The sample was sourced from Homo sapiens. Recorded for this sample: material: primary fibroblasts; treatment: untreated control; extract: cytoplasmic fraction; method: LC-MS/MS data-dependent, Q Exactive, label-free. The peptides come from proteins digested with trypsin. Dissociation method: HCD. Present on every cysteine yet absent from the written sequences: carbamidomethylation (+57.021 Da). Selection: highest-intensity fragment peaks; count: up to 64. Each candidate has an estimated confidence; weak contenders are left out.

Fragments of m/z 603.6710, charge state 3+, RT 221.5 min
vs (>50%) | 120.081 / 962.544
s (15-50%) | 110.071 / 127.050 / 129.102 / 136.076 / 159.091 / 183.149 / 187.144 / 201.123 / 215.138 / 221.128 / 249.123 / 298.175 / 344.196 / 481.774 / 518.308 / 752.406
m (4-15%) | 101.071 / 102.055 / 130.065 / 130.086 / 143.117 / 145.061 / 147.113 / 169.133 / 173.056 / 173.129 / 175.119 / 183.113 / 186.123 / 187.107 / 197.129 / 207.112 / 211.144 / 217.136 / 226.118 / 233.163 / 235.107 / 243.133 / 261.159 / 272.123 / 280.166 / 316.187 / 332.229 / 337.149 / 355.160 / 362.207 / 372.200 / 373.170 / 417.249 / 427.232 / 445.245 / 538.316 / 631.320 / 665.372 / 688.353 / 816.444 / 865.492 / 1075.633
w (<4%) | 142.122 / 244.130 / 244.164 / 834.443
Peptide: GDVTLTFLPLSFWGKK
Estimated probability: 99%
Alternative assignments: none in contention
Modifications: none; Elemental formula: C88H133N19O22; Calculated mass: 1807.9873 Da; Precursor mass error: +2.2 ppm; Intensity explained: 53%; Bonds covered: 11 of 15; Organism: Homo sapiens; Residues whose order the peaks leave open: G1-D2, L5-F7, G14-K15
Labelled peaks: y8 962.54; immonium F 120.08; y1-H2O 129.10; y6 752.41; int(LTF-H2O) 344.20; int(PLS) 298.18; y8++ 481.77; immonium W 159.09; y4 518.31; y7 865.49; int(PLSF) 445.25; y9 1075.63; b4-H2O 355.16; y3 332.23; y1 147.11; b2 173.06; b4 373.17; int(TLT) 316.19; a2 145.06; y5 665.37; y1-NH3 130.09; y9++ 538.32; int(PLS-H2O) 280.17; int(WGK) 372.20; b3 272.12; int(LTF) 362.21; int(PLSFW) 631.32; a3 244.13